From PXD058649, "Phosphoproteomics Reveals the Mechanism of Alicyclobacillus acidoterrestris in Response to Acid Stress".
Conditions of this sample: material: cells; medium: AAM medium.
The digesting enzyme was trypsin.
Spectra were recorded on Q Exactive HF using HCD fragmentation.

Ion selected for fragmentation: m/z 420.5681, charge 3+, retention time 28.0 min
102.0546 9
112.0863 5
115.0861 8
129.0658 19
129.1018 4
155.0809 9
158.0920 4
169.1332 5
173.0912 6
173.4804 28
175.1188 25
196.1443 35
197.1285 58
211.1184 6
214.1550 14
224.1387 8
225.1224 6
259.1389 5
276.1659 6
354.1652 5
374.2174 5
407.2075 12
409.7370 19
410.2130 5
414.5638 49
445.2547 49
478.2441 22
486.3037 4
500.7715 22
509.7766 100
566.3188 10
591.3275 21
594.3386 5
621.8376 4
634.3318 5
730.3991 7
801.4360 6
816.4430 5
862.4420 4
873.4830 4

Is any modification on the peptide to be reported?
No, nothing to report.

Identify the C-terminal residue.
Arginine, symbol R.

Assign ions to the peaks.
175.12 y1, 276.17 y2, 407.21 y3, 478.24 y4, 591.33 y5, 374.22 y6²⁺, 409.74 y7²⁺, 445.25 y8²⁺, 509.78 y9²⁺, 566.32 y10²⁺, 158.09 y1-NH3, 259.14 y2-NH3, 730.40 y6-NH3, 801.44 y7-NH3, 500.77 y9-H2O²⁺, 224.14 b2-H2O, 225.12 b2-NH3, 354.17 b3-NH3, 214.16 a2, 414.56 parent-H2O³⁺, 102.05 imm. E, 112.09 imm. R-NH3

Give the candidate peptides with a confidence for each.
QIEAARIAMTR [0.99]

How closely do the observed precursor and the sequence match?
The calculated value is m/z 420.5678, and the resulting error is +0.7 ppm.

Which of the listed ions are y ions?
y1, y2, y3, y4, y5, y6, y7, y8, y9 and y10.

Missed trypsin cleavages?
The sequence shows 1: after R6.